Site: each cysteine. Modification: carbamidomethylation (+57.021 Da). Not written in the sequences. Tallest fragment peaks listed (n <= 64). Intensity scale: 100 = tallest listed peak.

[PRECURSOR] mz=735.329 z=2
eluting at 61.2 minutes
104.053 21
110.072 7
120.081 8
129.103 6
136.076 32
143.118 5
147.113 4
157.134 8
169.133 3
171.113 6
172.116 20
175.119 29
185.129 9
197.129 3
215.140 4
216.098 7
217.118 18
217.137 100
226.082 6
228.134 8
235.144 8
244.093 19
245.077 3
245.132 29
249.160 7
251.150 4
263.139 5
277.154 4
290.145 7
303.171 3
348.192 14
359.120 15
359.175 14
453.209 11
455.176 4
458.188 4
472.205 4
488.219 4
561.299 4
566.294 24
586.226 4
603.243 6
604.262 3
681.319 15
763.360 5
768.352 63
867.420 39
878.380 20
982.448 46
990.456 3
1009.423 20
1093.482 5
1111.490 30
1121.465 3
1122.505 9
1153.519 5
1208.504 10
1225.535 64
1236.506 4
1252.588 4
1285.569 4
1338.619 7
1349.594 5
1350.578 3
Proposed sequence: MLNEDVSDLYDR [near certain, 99%]
Explained intensity: 73% | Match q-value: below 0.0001 | Observed mass: 1468.643 Da | Residues whose order the peaks leave open: none
What each peak is:
175.119 → y1
290.145 → y2
453.209 → y3
566.294 → y4
681.319 → y5
768.352 → y6
867.420 → y7
982.448 → y8
1111.490 → y9
1225.535 → y10
1338.619 → y11
245.132 → b2
359.175 → b3
488.219 → b4
603.243 → b5
1093.482 → y9-H2O
1208.504 → y10-NH3
604.262 → y10-H2O 2+
217.137 → a2
216.098 → internal NE-CO
226.082 → internal NE-H2O
228.134 → internal LN
244.093 → internal NE
245.077 → internal ED
249.160 → internal LY-CO
277.154 → internal LY
359.120 → internal NED
458.188 → internal NEDV
472.205 → internal LNED
104.053 → imm. M
136.076 → imm. Y

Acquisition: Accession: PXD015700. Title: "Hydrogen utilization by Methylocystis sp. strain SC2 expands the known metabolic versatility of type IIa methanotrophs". The sample under study is from Methylocystis hydrogenophila. Experimental condition: strain: SC2; material: cells. Proteolytic enzyme: trypsin. Data were collected on Q Exactive.